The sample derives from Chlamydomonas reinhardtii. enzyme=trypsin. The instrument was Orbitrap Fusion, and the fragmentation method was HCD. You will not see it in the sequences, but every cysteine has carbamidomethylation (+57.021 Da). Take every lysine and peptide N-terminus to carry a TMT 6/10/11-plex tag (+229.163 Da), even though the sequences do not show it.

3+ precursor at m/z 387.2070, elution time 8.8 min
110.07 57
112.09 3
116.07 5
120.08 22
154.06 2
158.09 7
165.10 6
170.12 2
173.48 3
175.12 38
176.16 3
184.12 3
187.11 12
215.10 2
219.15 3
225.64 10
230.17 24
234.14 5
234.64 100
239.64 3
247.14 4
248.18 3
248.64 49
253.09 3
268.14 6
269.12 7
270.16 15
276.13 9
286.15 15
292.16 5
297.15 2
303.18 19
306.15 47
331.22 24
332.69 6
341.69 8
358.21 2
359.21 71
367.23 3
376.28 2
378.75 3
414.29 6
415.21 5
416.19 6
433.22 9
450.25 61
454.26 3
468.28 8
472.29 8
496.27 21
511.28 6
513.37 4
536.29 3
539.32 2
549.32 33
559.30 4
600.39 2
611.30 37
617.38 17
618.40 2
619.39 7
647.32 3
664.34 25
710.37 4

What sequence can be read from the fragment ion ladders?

The precursor has m/z 387.2070 and charge 3+, which gives a neutral mass of 1158.599 Da.

The y series goes from the C-terminus, and its starting value is water plus a proton (19.018):
y1 175.12: +156.10 = R
y2 303.18: +128.06 = Q
y3 450.25: +147.07 = F
y4 549.32: +99.07 = V
y5 664.34: +115.02 = D
From: last y ion; to: whole peptide (MH+); difference: 495.27 = a gap, perhaps E + H, after taking off the terminal +229.16

Here is the b series, read from the N-terminus and starting from a proton (1.007):
b1 359.21: +358.20 = E with the terminal +229.16
b2 496.27: +137.06 = H
b3 611.30: +115.03 = D
b4 710.37: +99.07 = V
Remainder from the last b ion to MH+ minus water: 431.23 = an unresolved gap

The match is the peptide EHDVFQR. Its calculated mass is 1158.598 Da.

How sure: 0.99
Identified fragments: b_1 = 359.21; y_3 = 450.25; imm. H = 110.07; b_2^2 = 248.64; b_3^2 = 306.15; y_1 = 175.12; b_3 = 611.30; y_4 = 549.32; y_5 = 664.34; a_1 = 331.22; whole tag = 230.17; imm. F = 120.08; b_2 = 496.27; y_2 = 303.18; y_2-NH3 = 286.15; DV-CO internal = 187.11; FQ internal = 276.13; y_3-NH3 = 433.22; a_2 = 468.28; y_1-NH3 = 158.09; b_4 = 710.37; b_2-H2O^2 = 239.64; imm. R-NH3 = 112.09; HD internal = 253.09; y_5-NH3 = 647.32; DV internal = 215.10; b_3-H2O^2 = 297.15